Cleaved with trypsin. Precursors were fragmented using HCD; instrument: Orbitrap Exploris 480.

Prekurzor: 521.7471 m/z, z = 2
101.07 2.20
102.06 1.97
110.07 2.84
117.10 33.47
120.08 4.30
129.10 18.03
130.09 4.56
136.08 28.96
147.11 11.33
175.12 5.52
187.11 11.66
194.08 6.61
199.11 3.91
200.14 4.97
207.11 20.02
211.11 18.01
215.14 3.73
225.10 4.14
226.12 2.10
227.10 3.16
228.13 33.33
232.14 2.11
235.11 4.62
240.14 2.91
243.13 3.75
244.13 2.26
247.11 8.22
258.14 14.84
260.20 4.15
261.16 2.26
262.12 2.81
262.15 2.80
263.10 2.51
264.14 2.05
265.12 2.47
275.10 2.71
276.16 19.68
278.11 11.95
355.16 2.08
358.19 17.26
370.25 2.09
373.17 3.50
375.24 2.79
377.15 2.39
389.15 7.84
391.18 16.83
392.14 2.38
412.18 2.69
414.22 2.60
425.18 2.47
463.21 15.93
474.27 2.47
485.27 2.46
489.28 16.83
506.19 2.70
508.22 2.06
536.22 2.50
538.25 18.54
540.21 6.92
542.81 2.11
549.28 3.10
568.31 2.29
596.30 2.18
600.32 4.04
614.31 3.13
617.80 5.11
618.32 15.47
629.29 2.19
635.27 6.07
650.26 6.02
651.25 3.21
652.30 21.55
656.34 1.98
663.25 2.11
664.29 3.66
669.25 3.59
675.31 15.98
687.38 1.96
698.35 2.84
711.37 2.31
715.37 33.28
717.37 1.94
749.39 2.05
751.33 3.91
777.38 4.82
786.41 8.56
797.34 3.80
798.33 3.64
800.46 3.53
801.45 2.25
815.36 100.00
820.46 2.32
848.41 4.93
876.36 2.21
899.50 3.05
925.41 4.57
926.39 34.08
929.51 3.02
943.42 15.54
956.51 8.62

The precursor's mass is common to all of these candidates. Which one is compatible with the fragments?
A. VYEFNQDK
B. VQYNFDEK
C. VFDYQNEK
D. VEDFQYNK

Option B: VQYNFDEK.

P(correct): 99%
Assigned peaks: 147.11 y1, 276.16 y2, 391.18 y3, 538.25 y4, 815.36 y6, 943.42 y7, 228.13 b2, 129.10 y1-H2O, 130.09 y1-NH3, 258.14 y2-H2O, 373.17 y3-H2O, 797.34 y6-H2O, 798.33 y6-NH3, 925.41 y7-H2O, 926.39 y7-NH3, 463.21 y7-H2O++, 211.11 b2-NH3, 200.14 a2, 262.12 int(NF), 263.10 int(FD), 278.11 int(YN), 377.15 int(NFD), 425.18 int(YNF), 506.19 int(NFDE), 540.21 int(YNFD), 101.07 imm. Q, 102.06 imm. E, 120.08 imm. F, 136.08 imm. Y
Looks chimeric with: AYEDKGLAPENLSR (3+, m/z 521.60): 175.12 y1, 235.11 b2, 375.24 y3, 489.28 y4, 618.32 y5, 664.29 b6, 715.37 y6, 777.38 b7, 786.41 y7, 848.41 b8, 899.50 y8, 956.51 y9